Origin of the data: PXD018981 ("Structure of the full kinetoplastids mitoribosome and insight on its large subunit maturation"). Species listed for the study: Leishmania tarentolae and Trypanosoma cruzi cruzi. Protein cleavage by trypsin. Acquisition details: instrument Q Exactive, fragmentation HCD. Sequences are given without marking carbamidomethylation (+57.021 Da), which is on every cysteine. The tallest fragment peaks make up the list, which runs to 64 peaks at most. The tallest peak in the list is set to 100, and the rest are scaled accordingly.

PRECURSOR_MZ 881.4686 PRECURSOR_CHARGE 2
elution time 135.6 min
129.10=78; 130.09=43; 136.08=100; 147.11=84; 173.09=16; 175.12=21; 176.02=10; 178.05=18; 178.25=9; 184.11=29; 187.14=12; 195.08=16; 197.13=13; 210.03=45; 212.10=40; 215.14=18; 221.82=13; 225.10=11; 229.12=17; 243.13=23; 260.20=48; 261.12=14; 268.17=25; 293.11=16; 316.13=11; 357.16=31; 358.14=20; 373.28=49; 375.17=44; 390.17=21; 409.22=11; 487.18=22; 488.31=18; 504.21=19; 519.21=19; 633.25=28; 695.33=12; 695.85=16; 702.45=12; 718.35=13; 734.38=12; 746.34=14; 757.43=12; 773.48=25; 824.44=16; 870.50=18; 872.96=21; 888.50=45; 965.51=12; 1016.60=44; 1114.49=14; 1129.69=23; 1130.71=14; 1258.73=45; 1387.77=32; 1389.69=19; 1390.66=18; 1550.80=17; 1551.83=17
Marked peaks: 147.11 [y1], 260.20 [y2], 373.28 [y3], 488.31 [y4], 702.45 [y6], 773.48 [y7], 888.50 [y8], 1016.60 [y9], 1129.69 [y10], 1258.73 [y11], 1387.77 [y12], 824.44 [y14^2], 212.10 [b2], 375.17 [b3], 504.21 [b4], 633.25 [b5], 746.34 [b6], 695.33 [b12^2], 129.10 [y1-H2O], 130.09 [y1-NH3], 870.50 [y8-H2O], 195.08 [b2-NH3], 357.16 [b3-H2O], 358.14 [b3-NH3], 487.18 [b4-NH3], 184.11 [a2], 872.96 [prec-NH3^2], 173.09 [internal-AT], 187.14 [internal-TL-CO], 197.13 [internal-TL-H2O], 215.14 [internal-TL], 229.12 [internal-LD], 243.13 [internal-EL], 261.12 [internal-PY], 293.11 [internal-YE], 390.17 [internal-PYE], 519.21 [internal-PYEE], 136.08 [immonium Y]
Sequences that fit:
#1 NPYEELKDATLDLLK	0.99
Molecular formula: C79H128N18O27
Error: +1.7 ppm
Bond coverage: 13 of 14
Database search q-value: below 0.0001